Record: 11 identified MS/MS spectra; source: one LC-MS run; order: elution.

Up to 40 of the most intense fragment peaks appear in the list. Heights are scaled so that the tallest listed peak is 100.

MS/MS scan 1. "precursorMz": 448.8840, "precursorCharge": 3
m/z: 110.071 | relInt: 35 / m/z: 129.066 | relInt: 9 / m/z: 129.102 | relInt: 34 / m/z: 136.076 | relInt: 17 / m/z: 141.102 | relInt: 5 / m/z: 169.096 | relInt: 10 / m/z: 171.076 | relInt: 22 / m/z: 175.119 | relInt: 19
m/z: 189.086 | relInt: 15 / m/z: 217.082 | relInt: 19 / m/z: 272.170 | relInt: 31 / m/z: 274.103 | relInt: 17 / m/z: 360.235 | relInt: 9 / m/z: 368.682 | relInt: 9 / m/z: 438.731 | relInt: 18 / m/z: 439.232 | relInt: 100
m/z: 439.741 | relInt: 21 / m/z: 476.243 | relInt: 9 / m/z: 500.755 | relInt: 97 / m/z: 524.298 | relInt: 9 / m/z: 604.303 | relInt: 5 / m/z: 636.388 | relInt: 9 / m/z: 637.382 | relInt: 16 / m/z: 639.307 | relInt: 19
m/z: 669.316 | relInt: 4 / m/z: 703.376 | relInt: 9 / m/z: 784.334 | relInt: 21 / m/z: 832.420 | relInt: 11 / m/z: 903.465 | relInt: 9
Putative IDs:
1. TDGAPAEVDEKGR, 99%
Chemical formula: C54H89N17O23
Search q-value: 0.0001
Source protein: Enoyl-[acyl-carrier-protein] reductase [NADH] (fabV, Q88E33)
Peak annotations:
- y1, 175.12
- a2, 189.09
- b2, 217.08
- b3, 274.10
- y3, 360.24
- y9++, 500.76
- y5, 604.30
- y6, 703.38
- y7, 832.42
- y8, 903.47

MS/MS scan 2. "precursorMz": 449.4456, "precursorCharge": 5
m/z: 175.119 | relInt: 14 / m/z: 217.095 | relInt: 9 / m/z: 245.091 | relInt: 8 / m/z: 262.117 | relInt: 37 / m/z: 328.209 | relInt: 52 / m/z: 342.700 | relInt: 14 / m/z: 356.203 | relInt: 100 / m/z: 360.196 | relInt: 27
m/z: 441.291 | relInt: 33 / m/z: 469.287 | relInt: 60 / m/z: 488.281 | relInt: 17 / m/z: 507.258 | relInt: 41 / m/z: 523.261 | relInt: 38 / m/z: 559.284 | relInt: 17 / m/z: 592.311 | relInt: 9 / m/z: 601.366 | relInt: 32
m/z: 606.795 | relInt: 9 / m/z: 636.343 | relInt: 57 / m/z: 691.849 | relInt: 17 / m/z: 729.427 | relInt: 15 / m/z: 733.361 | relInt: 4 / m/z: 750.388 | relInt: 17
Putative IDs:
1. RAGAIVGVHGLSSGDHQIALER, 90%
Chemical formula: C95H159N33O30
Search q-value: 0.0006
Source protein: Bifunctional protein PutA (putA, Q88D80)
Peak annotations:
- y1, 175.12
- a4, 328.21
- b4, 356.20
- a5, 441.29
- b5, 469.29
- y4, 488.28
- y14+++, 507.26
- y16+++, 559.28
- y17+++, 592.31
- y5, 601.37
- y11++, 606.80
- y13++, 691.85
- y6, 729.43

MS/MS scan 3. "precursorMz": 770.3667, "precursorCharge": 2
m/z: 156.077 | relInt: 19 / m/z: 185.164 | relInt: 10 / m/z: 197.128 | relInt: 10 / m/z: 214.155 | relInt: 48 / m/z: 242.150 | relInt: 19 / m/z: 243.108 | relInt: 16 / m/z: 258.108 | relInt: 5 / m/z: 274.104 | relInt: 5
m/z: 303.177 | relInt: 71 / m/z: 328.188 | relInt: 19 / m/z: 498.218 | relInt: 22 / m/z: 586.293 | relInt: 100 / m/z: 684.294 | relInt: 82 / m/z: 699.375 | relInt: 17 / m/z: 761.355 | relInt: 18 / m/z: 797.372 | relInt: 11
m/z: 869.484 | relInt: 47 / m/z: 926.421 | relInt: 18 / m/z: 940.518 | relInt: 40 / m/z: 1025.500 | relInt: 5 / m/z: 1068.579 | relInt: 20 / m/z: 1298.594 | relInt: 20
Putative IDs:
1. QLSADVELPDSAASH, 99%
Chemical formula: C64H102N18O26
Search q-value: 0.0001
Source protein: Dual-specificity RNA methyltransferase RlmN (rlmN, Q88PK0)
Peak annotations:
- y1, 156.08
- a2, 214.16
- b2, 242.15
- y2, 243.11
- int. SAD, 274.10
- b5-NH3, 498.22
- y7, 684.29
- p-H2O++, 761.36
- y8, 797.37
- y9, 926.42
- y13, 1298.59
Further peaks fit a co-eluting peptide: VLDAAQAVAIPADQR, 2+, precursor 769.42. Ions: y2 303.18, b3 328.19, y5 586.29, y6 699.38, y8 869.48, y9 940.52, y10 1068.58

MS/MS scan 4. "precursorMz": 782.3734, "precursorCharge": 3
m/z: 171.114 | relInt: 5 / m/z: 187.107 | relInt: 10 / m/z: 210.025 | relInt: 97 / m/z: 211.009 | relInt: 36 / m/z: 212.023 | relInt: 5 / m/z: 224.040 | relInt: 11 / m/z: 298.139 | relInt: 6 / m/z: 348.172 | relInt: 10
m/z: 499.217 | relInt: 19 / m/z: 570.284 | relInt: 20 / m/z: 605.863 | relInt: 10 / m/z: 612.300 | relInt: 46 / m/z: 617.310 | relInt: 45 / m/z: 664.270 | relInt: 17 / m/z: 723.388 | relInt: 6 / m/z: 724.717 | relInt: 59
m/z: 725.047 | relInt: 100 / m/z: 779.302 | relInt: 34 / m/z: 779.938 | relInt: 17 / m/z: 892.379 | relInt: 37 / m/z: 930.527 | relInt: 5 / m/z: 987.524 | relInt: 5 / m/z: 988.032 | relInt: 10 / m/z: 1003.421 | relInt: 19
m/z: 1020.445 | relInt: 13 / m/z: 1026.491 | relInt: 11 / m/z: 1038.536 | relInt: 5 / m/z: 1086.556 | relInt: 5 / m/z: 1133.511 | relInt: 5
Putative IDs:
1. SVPAESNITQANLQLDC(cam)QDKN, 90%
Chemical formula: C95H157N29O38S
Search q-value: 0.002
Source protein: serine O-acetyltransferase (PP_0228, Q88RA5)
Peak annotations:
- b2, 187.11
- int. PAE, 298.14
- int. PAESN, 499.22
- int. PAESNI, 612.30
- y5, 664.27
- y6, 779.30
- y7, 892.38
- y8-NH3, 1003.42
- y8, 1020.45
- y9, 1133.51

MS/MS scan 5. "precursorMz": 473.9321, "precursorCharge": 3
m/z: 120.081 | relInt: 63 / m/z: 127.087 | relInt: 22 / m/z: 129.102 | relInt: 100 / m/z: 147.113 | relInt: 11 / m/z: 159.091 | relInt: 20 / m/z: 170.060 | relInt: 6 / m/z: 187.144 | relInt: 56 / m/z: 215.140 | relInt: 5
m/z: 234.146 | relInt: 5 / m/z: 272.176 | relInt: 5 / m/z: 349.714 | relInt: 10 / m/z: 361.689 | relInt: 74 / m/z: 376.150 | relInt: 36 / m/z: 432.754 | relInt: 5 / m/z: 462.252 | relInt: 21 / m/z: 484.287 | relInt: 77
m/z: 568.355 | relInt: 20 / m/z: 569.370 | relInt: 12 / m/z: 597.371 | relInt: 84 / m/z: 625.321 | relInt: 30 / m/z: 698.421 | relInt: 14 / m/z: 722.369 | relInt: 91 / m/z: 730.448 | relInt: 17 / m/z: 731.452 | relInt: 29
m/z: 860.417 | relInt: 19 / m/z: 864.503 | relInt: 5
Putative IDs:
1. VRVELTPYDLSK, 99%
Chemical formula: C64H106N16O20
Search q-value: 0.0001
Source protein: Translation initiation factor IF-1 (infA, P65117)
Peak annotations:
- b2-NH3++, 120.08
- y1-H2O, 129.10
- y1, 147.11
- int. LT-CO, 187.14
- int. LT, 215.14
- y2, 234.15
- b6++, 349.71
- y6++, 361.69
- int. PYD, 376.15
- y4, 462.25
- b4, 484.29
- b5, 597.37
- y5, 625.32
- b6, 698.42
- y6, 722.37

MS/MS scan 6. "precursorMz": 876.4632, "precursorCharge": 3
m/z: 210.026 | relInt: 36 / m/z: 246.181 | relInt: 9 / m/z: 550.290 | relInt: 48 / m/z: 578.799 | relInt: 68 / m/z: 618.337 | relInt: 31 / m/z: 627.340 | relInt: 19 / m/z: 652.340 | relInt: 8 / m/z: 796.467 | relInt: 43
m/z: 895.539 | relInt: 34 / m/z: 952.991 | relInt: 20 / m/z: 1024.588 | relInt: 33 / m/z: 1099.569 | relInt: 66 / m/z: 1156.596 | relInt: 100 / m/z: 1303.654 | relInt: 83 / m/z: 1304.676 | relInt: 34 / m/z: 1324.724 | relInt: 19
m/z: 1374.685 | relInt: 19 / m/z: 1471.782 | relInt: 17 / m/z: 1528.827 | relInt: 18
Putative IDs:
1. LREVVAQVEQTAFGPAQNEKGEVK, 90%
Chemical formula: C114H187N33O38
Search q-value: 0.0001
Source protein: NAD-specific glutamate dehydrogenase (gdhB, Q88L55)
Peak annotations:
- y2, 246.18
- y10++, 550.29
- y11++, 578.80
- b11-H2O++, 618.34
- b11++, 627.34
- y12++, 652.34
- b7, 796.47
- b8, 895.54
- b9, 1024.59
- y10, 1099.57
- y11, 1156.60
- y12, 1303.65
- b12, 1324.72
- y13, 1374.69
- b13, 1471.78
- b14, 1528.83

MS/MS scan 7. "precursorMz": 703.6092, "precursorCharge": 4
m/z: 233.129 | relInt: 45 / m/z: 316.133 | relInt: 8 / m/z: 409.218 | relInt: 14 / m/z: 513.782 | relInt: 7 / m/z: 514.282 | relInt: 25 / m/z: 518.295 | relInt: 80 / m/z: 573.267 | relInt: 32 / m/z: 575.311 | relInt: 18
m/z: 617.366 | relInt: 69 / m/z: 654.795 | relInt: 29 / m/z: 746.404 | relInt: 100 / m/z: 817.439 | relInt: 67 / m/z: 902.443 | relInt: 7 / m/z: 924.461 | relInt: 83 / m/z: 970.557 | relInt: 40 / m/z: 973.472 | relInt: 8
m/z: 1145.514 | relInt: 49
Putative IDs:
1. SPMVGTFYRKPSPTSPNFAEVGQSVK, 90%
Chemical formula: C126H195N33O38S
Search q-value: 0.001
Source protein: Biotin carboxyl carrier protein of acetyl-CoA carboxylase (accB, Q88QD5)
Peak annotations:
- b3, 316.13
- y8++, 409.22
- y5, 518.30
- b6, 573.27
- y6, 617.37
- y7, 746.40
- y8, 817.44
- b17++, 924.46

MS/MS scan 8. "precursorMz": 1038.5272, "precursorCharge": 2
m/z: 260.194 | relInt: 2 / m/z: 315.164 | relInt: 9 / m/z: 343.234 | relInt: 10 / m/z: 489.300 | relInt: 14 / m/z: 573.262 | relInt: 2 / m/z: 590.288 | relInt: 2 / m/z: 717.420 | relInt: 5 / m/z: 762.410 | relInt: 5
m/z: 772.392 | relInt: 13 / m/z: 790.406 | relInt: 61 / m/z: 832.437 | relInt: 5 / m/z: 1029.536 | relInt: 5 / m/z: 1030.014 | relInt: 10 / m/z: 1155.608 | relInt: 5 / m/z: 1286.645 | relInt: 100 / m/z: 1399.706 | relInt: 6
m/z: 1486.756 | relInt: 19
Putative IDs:
1. KADFQSLPELDDVETQLK, 90%
Chemical formula: C91H146N22O33
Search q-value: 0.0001
Source protein: Uncharacterized protein (PP_5467, A0A140FW16)
Peak annotations:
- y2, 260.19
- b3, 315.16
- y4, 489.30
- b5-NH3, 573.26
- b5, 590.29
- a7, 762.41
- b7-H2O, 772.39
- b7, 790.41
- y7, 832.44
- p-NH3++, 1030.01
- y11, 1286.65
- y12, 1399.71
- y13, 1486.76

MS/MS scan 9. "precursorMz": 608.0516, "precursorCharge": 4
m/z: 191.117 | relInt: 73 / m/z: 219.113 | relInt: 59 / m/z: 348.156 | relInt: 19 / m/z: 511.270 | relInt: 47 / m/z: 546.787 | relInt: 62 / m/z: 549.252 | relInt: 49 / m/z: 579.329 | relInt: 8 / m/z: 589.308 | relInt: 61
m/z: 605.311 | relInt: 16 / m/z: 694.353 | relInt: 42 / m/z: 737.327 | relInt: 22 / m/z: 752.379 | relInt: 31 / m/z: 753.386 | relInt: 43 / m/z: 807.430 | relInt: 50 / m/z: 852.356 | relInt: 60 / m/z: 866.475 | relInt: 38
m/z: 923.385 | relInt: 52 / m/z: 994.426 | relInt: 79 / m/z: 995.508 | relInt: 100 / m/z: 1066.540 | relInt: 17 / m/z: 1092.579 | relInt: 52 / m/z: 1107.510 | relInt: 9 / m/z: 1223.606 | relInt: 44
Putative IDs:
1. LASHGLDLVDAMVIAADSTASDEK, 99%
Chemical formula: C102H169N27O39S
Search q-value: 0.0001
Source protein: Dihydroxy-acid dehydratase (ilvD, Q88CQ2)
Peak annotations:
- b10++, 511.27
- b11++, 546.79
- y5, 549.25
- b6, 579.33
- b7, 694.35
- y7, 737.33
- b8, 807.43
- y8, 852.36
- y9, 923.39
- y10, 994.43
- b11, 1092.58
- y11, 1107.51
- b12, 1223.61

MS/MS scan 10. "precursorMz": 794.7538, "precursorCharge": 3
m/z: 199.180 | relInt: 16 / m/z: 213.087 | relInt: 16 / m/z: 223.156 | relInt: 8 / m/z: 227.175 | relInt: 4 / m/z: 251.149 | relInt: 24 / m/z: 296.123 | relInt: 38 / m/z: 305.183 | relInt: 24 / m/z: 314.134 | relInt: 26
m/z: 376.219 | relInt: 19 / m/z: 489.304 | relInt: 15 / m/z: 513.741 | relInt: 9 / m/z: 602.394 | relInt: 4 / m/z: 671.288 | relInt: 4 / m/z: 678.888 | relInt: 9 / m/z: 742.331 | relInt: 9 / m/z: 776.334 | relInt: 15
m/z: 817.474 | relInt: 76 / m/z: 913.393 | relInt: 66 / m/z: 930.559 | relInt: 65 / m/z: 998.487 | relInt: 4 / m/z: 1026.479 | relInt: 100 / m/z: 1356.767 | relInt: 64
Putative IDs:
1. HLPC(cam)YAGNLPDTLLSQILASAK, 99%
Chemical formula: C106H172N28O32S
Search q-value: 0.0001
Source protein: glutathione-specific gamma-glutamylcyclotransferase (PP_5211, Q88CH0)
Peak annotations:
- int. LL-CO, 199.18
- int. PD, 213.09
- a2, 223.16
- int. LL, 227.18
- b2, 251.15
- int. PDT-H2O, 296.12
- y3, 305.18
- int. PDT, 314.13
- y4, 376.22
- y5, 489.30
- b9++, 513.74
- b5, 671.29
- y13++, 678.89
- b6, 742.33
- y8, 817.47
- b8, 913.39
- y9, 930.56
- a9, 998.49
- b9, 1026.48
- y13, 1356.77

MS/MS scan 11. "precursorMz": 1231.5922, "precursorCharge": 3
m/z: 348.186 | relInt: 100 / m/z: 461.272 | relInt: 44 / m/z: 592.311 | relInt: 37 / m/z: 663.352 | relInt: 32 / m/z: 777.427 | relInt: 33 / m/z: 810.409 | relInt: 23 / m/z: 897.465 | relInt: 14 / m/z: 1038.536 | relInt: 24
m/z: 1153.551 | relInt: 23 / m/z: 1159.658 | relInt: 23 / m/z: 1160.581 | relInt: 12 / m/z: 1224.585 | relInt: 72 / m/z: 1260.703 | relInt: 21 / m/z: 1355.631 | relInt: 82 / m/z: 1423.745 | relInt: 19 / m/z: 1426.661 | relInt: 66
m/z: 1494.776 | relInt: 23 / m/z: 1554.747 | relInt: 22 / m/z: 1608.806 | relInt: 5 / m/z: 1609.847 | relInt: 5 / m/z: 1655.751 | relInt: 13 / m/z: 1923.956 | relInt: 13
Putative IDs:
1. GSLYVTRPTLATYANNAENTQAMADDLFAMIGSGK isolated at M+1, 90%
Chemical formula: C159H251N43O54S2
Peak annotations:
- y4, 348.19
- y5, 461.27
- y6, 592.31
- y7, 663.35
- b7, 777.43
- y8, 810.41
- b17++, 897.47
- y10, 1038.54
- y11, 1153.55
- b11, 1159.66
- b22-NH3++, 1160.58
- y12, 1224.59
- b12, 1260.70
- y13, 1355.63
- b13, 1423.75
- y14, 1426.66
- b14, 1494.78
- y15, 1554.75
- y16, 1655.75

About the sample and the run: The sample originates from Pseudomonas putida KT2440. Sample conditions: strain: PaW85 (KT2440 isogenic); material: whole cells; genotype: truA deletion; medium: M9 glucose + casamino acids; time: mid-log phase. Proteolysis: trypsin. Mass spectrometer: LTQ Orbitrap XL.